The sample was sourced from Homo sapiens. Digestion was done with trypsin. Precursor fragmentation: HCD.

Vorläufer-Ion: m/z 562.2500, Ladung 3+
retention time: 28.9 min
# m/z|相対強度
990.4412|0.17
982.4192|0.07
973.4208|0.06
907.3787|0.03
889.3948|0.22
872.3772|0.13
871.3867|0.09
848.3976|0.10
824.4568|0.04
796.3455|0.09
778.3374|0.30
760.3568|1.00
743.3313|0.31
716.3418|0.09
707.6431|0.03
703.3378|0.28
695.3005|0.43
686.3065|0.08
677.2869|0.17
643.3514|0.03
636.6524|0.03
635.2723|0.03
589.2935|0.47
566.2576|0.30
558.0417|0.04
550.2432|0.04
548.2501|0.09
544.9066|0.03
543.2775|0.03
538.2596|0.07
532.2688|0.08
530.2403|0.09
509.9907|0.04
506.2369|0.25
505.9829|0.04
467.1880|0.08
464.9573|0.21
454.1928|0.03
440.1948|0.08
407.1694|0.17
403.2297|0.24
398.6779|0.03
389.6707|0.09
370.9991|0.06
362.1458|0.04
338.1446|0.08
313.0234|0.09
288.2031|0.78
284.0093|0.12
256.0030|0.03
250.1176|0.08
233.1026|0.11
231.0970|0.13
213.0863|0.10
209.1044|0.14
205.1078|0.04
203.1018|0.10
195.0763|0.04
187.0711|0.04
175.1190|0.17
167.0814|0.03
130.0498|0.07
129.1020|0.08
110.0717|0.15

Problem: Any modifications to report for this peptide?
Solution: Yes, list acetylation on the N-terminus.

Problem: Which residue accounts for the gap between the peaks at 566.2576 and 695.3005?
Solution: A gap of 129.0429 fits glutamate (E), residue mass 129.0426.

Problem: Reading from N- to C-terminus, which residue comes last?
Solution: Arginine, written R.

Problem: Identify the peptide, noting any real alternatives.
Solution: [Acetyl]-HAESVETEGNGEDLR, strong, 90%

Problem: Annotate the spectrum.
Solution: {"imm(H)": 110.0717, "y1": 175.1190, "int. EG": 187.0711, "int. ET-28": 203.1018, "int. ET-18": 213.0863, "int. ET": 231.0970, "b2-18": 233.1026, "y2": 288.2031, "b3-18": 362.1458, "b7-18^2": 389.6707, "b7^2": 398.6779, "y3": 403.2297, "b8-18^2": 454.1928, "b4": 467.1880, "y4": 532.2688, "a5": 538.2596, "b5-18": 548.2501, "b5": 566.2576, "y5": 589.2935, "b6-18": 677.2869, "y6-17": 686.3065, "b6": 695.3005, "y6": 703.3378, "y7-17": 743.3313, "y7": 760.3568, "b7-18": 778.3374, "b7": 796.3455, "y8-18": 871.3867, "y8-17": 872.3772, "y8": 889.3948, "b8-18": 907.3787, "y9-17": 973.4208, "b9": 982.4192, "y9": 990.4412}

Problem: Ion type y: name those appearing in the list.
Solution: y1, y2, y3, y4, y5, y6, y7, y8 and y9.